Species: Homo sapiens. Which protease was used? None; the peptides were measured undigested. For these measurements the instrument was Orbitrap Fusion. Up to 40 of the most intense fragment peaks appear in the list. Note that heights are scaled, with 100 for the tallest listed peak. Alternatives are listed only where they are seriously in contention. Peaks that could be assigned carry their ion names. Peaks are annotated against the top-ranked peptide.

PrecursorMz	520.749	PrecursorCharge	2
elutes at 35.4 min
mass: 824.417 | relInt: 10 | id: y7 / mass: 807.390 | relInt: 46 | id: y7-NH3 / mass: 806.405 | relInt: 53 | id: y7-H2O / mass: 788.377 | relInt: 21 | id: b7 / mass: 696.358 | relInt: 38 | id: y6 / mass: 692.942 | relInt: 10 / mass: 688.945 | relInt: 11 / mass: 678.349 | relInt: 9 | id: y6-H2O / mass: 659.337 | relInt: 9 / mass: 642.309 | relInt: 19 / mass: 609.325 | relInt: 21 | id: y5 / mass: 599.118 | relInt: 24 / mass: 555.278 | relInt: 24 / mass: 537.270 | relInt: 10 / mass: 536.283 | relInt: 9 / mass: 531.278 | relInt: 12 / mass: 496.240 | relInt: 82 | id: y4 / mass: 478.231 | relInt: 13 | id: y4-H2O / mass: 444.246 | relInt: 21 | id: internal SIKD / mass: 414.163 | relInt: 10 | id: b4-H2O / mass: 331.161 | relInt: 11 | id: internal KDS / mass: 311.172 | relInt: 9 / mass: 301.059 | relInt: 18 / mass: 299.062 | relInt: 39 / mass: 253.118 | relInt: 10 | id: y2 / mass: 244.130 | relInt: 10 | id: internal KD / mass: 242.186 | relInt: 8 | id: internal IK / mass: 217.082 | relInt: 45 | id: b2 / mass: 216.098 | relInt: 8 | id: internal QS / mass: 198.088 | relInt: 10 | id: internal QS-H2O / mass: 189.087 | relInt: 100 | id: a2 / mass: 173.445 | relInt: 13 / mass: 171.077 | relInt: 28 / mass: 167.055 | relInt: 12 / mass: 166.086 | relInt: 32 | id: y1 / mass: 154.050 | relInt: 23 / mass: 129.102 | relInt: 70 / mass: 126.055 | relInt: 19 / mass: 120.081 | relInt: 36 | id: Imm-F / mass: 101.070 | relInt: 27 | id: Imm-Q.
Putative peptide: SEQSIKDSF
How sure: 99%
Could also be: none
Molecular formula: C44H69N11O18
Explained intensity: 63%
Backbone bonds with an ion: 6 of 8
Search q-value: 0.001
Protein: Zinc finger protein 506 (ZNF506, Q5JVG8)
Position in protein: 87-95
Protein's organism: Homo sapiens
Order not fixed by the main ion series: S1-E2, K6-D7